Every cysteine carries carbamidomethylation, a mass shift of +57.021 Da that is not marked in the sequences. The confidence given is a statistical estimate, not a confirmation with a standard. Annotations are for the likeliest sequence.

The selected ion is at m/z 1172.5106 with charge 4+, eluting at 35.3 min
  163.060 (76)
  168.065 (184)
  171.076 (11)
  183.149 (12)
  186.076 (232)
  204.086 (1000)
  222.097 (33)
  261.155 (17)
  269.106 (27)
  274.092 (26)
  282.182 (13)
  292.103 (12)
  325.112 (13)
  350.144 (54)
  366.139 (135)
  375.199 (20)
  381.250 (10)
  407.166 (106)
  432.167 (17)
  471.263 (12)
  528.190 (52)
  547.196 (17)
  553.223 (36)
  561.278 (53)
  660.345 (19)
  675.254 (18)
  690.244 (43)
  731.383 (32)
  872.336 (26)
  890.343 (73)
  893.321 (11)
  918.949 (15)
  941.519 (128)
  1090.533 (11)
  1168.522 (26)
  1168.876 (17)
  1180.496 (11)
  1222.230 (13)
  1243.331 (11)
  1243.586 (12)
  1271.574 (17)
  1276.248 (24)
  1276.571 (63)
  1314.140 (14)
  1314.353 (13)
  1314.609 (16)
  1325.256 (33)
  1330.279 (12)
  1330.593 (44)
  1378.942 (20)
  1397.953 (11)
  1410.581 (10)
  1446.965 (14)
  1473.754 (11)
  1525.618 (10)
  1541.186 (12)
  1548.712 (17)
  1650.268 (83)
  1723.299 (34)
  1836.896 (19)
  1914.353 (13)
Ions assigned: ox HexNAc-2H2O (168.065), ox HexNAc-H2O (186.076), ox HexNAc (204.086), y3 (261.155), b2 (269.106), int(PIA) (282.182), ox HexHexNAc (366.139), y4 (375.199), int(VPIA) (381.250), b3 (432.167), y9(2+) (471.263), ox Hex2HexNAc (528.190), b4 (547.196), y5 (561.278), y6 (660.345), b5 (675.254), y7 (731.383), b7-18 (872.336), b7 (890.343), y9 (941.519), b11 (1410.581), y14 (1473.754), Y0(2+) (1548.712), Y1(2+) (1650.268), Y1+Fuc(2+) (1723.299)
Assignment: MHYDQSQPPYYNVTAM(+15.99)NVPIAVWNGGK with an N-glycan of about 1591 Da, composition not settled - 0.90
Observed mass: 4686.013 Da

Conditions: Peptides were generated by digestion with trypsin. Peptide fragmentation: HCD.